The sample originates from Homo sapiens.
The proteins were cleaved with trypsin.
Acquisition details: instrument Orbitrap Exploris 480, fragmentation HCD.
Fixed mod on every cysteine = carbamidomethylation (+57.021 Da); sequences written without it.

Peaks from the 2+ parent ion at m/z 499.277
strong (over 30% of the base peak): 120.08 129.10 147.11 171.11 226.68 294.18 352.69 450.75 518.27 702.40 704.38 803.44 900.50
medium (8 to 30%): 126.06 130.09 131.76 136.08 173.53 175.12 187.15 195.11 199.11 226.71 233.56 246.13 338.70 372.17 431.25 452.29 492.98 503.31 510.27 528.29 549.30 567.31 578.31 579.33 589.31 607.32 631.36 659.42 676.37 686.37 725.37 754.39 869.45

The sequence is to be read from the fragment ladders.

At charge 2+, a precursor m/z of 499.277 gives a neutral mass of 996.539 Da.

y ladder from the C-terminus, baseline water + proton = 19.018:
y1 147.11: +128.09 = K
y2 294.18: +147.07 = F
y3 431.25: +137.07 = H
y4 518.27: +87.02 = S
y5 631.36: +113.09 = L/I
y6 702.40: +71.04 = A
y7 803.44: +101.04 = T
y8 900.50: +97.06 = P
Last y ion to whole peptide (MH+): 97.05 = P

From a start of one proton (1.007), the b ions read from the N-terminal end:
b2 195.11: +194.10 = a gap consistent with P + P
b 567.31: +372.20 = a gap that this step does not resolve
b 704.38: +137.07 = H
Gap between the last b ion and the whole peptide (MH+, less water): 275.16 = maybe F + K; order not shown

Peptide: PPTAISHFK | calculated mass: 996.539 Da. Telling L from I takes more than these masses.

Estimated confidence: near certain, 99%
Marked peaks:
803.44 y7
900.50 y8
450.75 y8^2
120.08 immonium F
129.10 y1-H2O
702.40 y6
294.18 y2
518.27 y4
147.11 y1
352.69 b7^2
704.38 b7
171.11 internal-PT-CO
199.11 internal-PT
431.25 y3
631.36 y5
372.17 internal-SHF
567.31 b6
607.32 internal-PTAISH
549.30 b6-H2O
130.09 y1-NH3
686.37 b7-H2O
195.11 b2